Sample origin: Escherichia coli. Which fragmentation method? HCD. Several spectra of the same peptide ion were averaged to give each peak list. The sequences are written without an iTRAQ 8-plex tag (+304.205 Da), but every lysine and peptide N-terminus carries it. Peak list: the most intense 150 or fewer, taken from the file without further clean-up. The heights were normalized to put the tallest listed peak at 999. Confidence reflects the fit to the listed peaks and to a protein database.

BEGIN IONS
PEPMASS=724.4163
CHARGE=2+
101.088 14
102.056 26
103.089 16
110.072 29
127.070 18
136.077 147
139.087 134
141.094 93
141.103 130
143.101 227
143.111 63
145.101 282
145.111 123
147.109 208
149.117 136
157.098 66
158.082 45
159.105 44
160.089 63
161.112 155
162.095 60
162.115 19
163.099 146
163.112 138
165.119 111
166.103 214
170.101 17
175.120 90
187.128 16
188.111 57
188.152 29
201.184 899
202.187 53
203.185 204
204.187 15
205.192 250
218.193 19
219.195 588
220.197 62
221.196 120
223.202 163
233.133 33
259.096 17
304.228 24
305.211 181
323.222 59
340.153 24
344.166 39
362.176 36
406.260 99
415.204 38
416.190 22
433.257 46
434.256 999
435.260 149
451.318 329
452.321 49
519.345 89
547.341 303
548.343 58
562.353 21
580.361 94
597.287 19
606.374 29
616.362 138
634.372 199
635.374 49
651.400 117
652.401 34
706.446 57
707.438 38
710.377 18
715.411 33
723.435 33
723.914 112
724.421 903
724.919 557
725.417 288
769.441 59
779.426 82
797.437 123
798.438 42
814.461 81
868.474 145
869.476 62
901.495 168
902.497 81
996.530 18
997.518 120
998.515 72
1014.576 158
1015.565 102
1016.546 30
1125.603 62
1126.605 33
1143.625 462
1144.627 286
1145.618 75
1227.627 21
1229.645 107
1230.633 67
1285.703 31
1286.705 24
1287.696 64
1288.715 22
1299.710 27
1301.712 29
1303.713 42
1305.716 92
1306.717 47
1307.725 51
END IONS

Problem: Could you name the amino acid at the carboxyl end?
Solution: Lysine, symbol K.

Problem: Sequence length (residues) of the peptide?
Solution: Residue count: 7.

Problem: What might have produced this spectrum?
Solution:
* EISYAEK (prob. 0.99)

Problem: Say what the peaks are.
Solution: 451.318 y1, 580.361 y2, 651.400 y3, 814.461 y4, 901.495 y5, 1014.576 y6, 434.256 b1, 547.341 b2, 634.372 b3, 797.437 b4, 868.474 b5, 997.518 b6, 562.353 y2-18, 616.362 b3-18, 779.426 b4-18, 406.260 a1, 519.345 a2, 606.374 a3, 769.441 a4, 715.411 p-18(2+), 724.421 p(2+), 102.056 imm. E, 136.077 imm. Y, 305.211 tag ion, 435.260 b1 13C, 452.321 y1 13C, 548.343 b2 13C, 635.374 b3 13C, 652.401 y3 13C, 724.919 p(2+) 13C, 725.417 p(2+) 13C2, 798.438 b4 13C, 869.476 b5 13C, 902.497 y5 13C, 998.515 b6 13C, 1015.565 y6 13C

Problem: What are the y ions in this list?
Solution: y1, y2, y3, y4, y5 and y6.

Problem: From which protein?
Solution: Protein YqjC (yqjC, P42616), residues 34 to 40.